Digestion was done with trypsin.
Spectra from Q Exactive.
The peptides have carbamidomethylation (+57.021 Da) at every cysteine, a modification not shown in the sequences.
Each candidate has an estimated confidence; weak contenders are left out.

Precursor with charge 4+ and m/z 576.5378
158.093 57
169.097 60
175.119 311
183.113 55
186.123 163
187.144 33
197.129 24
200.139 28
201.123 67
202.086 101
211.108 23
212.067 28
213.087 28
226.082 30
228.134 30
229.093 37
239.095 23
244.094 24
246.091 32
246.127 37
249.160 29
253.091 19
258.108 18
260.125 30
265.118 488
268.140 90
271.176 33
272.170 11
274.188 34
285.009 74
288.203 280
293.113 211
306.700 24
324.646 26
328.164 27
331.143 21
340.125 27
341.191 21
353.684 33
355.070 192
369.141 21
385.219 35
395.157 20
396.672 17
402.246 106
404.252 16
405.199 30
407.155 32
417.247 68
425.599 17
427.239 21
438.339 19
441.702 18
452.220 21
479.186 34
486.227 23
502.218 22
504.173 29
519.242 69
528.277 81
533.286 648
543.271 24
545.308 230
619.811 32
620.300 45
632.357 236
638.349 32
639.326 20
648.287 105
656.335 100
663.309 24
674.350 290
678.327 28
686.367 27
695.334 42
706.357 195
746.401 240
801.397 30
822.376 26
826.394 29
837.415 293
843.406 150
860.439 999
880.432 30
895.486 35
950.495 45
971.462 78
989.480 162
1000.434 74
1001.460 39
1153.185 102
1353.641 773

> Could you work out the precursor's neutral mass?
The expression (m/z − 1.00728) × 4 evaluates to 2302.122 Da.

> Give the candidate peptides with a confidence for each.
{"[Gln->pyro-Glu]-QRHNEPSRLHDLYEQEIR": "very strong"}

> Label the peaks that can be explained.
y1+ +R (175.119), y2+ +I (288.203), y3+ +E (417.247), y4+ +Q (545.308), y5+ +E (674.350), y6+ +Y (837.415), y7+ +L (950.495), b2+ +[Gln->pyro-Glu]-QR (268.140), b3+ +H (405.199), b4+ +N (519.242), b4++ (260.125), b5+ +E (648.287), b5++ (324.646), b10++ (619.811), b11+ +D (1353.641), y1-NH3+ (158.093), y2-NH3+ (271.176), y4-NH3+ (528.277), y5-H2O+ (656.335), b4-NH3+ (502.218), b8-NH3++ (486.227), int PSR (341.191)

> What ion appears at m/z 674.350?
m/z 674.350 corresponds to y5+, i.e. the last 5 residues (EQEIR), charge 1+.